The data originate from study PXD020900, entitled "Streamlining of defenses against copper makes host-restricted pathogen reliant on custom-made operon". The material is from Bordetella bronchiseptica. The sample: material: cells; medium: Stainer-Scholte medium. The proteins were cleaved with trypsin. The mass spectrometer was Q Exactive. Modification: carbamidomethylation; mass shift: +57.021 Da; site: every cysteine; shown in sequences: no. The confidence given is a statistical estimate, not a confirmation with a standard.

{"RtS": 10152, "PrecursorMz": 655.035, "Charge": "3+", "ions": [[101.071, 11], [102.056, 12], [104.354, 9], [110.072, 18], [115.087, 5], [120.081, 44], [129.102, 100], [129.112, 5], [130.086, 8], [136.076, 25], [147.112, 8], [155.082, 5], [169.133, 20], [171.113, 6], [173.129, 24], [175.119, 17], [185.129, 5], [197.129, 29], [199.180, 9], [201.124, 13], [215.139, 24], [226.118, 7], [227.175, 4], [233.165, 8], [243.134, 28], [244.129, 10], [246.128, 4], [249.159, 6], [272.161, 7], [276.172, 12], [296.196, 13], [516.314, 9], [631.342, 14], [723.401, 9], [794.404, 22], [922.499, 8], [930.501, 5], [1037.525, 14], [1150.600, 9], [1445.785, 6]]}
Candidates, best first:
1. IEFKPVVIDKYDEIVR	99%
Elemental formula: C92H147N21O26
Share of listed intensity explained: 43%
Backbone bonds with an ion: 9 of 15
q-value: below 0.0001
Protein: General L-amino acid-binding periplasmic protein AapJ (aapJ_2, A0ABR4RI95)
Species: Bordetella bronchiseptica
Precursor neutral mass: 1962.083 Da
Order taken from the database: I1-E2, F3-K4, P5-V7, E13-V15
Matched peaks: y1 (175.119), y4 (516.314), y5 (631.342), y6 (794.404), y7 (922.499), y8 (1037.525), y9 (1150.600), y12²⁺ (723.401), b2 (243.134), a2 (215.139), internal PVV (296.196), imm E (102.056), imm F (120.081), imm R (129.112), imm Y (136.076)